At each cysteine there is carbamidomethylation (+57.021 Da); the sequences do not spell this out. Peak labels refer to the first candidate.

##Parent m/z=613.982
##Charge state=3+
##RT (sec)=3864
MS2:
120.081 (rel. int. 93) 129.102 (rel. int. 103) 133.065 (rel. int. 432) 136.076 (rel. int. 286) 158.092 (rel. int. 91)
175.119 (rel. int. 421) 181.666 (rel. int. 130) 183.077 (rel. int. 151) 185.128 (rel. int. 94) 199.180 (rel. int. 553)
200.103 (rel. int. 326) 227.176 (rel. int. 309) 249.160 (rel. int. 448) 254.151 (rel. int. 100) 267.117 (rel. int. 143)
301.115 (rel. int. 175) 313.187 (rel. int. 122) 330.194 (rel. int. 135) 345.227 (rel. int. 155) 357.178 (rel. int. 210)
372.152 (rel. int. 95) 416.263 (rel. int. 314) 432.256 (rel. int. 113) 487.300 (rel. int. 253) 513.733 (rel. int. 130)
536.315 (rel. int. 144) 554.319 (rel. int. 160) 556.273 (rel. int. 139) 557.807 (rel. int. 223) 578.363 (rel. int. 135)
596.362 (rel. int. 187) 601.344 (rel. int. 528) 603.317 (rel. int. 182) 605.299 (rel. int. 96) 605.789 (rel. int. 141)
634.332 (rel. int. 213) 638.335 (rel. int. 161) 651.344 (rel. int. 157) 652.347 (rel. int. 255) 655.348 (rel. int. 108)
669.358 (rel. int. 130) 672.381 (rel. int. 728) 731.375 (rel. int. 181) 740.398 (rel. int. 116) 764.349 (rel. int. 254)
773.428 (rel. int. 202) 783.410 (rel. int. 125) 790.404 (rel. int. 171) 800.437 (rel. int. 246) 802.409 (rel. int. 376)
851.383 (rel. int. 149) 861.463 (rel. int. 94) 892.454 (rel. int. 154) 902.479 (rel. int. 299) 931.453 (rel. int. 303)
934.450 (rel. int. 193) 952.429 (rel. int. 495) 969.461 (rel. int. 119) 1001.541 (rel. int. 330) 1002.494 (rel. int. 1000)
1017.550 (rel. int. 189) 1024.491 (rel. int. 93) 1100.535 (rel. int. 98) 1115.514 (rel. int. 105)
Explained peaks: y7 = 672.38; y6 = 601.34; b10-NH3 = 952.43; y1 = 175.12; b2 = 200.10; y4 = 416.26; y5 = 487.30; y8 = 800.44; y14-NH3++ = 634.33; int(QLD) = 357.18; int(AGGD) = 301.12; b6-H2O = 651.34; y3 = 345.23; b2-NH3 = 183.08; b5 = 556.27; b6 = 669.36; y8-NH3 = 783.41; b3 = 313.19; b10 = 969.46; b7 = 740.40; y7-NH3 = 655.35; y12 = 1100.54; int(GDAQ) = 372.15; y1-NH3 = 158.09
What it could be:
  AQLDQLAGGDAQANAAAVR	0.99
Monoisotopic mass: 1838.9235 Da | Intensity explained: 38% | Bond coverage: 13 of 18 | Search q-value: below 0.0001 | Protein: Anthranilate phosphoribosyltransferase (trpD, P9WFX5) | Protein positions: 284-302 | Order not shown by the fragments: A1-Q2, D4-Q5, G8-D10, A17-V18

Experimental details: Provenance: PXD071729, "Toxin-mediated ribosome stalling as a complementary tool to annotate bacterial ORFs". The sample derives from Mycobacterium tuberculosis H37Rv. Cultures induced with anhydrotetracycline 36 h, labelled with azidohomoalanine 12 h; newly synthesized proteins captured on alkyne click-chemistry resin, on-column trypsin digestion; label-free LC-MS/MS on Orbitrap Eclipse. Proteins were proteolysed with trypsin. Analysis was carried out on Orbitrap Eclipse.